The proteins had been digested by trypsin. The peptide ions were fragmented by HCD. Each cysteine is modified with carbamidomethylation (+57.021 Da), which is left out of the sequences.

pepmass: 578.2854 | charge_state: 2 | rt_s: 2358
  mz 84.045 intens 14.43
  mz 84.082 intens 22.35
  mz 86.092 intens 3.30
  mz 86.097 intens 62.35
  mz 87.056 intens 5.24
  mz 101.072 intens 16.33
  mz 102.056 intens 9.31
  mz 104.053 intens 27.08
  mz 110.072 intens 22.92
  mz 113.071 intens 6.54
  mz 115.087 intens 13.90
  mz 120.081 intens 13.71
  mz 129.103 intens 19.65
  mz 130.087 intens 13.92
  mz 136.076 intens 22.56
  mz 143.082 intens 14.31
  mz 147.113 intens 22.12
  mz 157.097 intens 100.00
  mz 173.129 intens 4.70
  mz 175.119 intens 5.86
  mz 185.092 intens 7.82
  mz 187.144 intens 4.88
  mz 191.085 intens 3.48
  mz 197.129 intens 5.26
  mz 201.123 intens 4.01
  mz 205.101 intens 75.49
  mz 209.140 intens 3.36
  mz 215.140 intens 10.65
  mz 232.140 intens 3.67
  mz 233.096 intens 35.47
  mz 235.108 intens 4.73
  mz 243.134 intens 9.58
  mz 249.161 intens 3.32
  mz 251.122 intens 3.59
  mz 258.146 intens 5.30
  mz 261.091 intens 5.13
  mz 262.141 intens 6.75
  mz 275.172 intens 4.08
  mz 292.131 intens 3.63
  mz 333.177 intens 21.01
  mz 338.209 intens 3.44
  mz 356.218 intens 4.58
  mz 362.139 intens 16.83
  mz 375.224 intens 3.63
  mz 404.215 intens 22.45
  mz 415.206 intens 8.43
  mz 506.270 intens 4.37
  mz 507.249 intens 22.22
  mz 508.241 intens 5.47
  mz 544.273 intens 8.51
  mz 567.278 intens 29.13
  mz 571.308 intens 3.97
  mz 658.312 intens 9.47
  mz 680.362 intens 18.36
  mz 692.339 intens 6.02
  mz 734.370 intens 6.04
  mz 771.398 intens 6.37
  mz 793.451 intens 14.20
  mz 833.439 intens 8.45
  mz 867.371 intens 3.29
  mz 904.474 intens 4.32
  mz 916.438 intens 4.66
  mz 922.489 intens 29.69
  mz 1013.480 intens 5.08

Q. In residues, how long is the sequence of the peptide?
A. The peptide has 10 residues.

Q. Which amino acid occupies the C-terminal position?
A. Lysine [K].

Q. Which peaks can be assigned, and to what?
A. 147.113 y1 +K; 262.141 y2 +D; 375.224 y3 +L; 506.270 y4 +M; 692.339 y5 +W; 415.206 y6(2+) +H; 916.438 y7 +S; 1013.480 y8 +P; 507.249 y8(2+); 143.082 b2 +AA; 129.103 y1-H2O; 130.087 y1-NH3; 115.087 a2; 84.082 K-NH3 immonium; 86.097 L/I immonium; 104.053 M immonium; 110.072 H immonium

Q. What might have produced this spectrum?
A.
- AAPSHWMLDK	very strong, 99%

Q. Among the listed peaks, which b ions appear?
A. b2.

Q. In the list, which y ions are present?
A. y1, y2, y3, y4, y5, y6, y7 and y8.

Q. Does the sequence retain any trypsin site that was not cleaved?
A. No missed sites.